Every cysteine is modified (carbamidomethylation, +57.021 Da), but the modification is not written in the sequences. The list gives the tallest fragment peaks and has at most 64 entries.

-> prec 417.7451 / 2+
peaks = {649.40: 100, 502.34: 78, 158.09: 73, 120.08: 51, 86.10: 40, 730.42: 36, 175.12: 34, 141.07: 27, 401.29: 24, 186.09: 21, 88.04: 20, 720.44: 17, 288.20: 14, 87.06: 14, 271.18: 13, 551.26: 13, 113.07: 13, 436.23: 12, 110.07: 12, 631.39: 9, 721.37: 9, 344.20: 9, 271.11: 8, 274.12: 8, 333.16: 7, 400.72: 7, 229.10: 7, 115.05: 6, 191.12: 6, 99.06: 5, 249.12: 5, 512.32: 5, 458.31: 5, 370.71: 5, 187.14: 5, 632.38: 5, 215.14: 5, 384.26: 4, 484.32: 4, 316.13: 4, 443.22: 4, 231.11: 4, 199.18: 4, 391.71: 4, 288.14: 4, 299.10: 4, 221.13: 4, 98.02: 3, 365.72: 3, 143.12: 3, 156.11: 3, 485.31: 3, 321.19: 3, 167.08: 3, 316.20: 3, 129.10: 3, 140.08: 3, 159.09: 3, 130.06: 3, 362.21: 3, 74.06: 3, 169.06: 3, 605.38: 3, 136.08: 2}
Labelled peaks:
74.06 → immonium T
86.10 → immonium L/I
87.06 → a1+
120.08 → immonium F
158.09 → a2+
169.06 → b2-NH3+
175.12 → y1+
186.09 → b2+
187.14 → internal TL-CO
215.14 → internal TL
221.13 → internal FT-CO
231.11 → internal FT-H2O
249.12 → internal FT
271.18 → y2-NH3+
288.20 → y2+
316.13 → b3-NH3+
316.20 → y5-H2O++
333.16 → b3+
344.20 → internal FTL-H2O
362.21 → internal FTL
384.26 → y3-NH3+
401.29 → y3+
484.32 → y4-H2O+
485.31 → y4-NH3+
502.34 → y4+
631.39 → y5-H2O+
632.38 → y5-NH3+
649.40 → y5+
720.44 → y6+
Putative peptide: NAFTLIR (99%)
Chemical formula: C38H63N11O10; Calculated mass: 833.4759 Da; Intensity explained: 68%; Cleavages seen: 6 of 6; Observed mass: 833.476 Da

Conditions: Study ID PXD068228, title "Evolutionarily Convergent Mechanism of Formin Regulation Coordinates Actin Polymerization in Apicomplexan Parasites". Source organism: Toxoplasma gondii ME49. Recorded for this sample: strain: ME49; extract: in-gel tryptic digest. The enzyme used for digestion was trypsin. The mass spectrometer was Orbitrap Eclipse.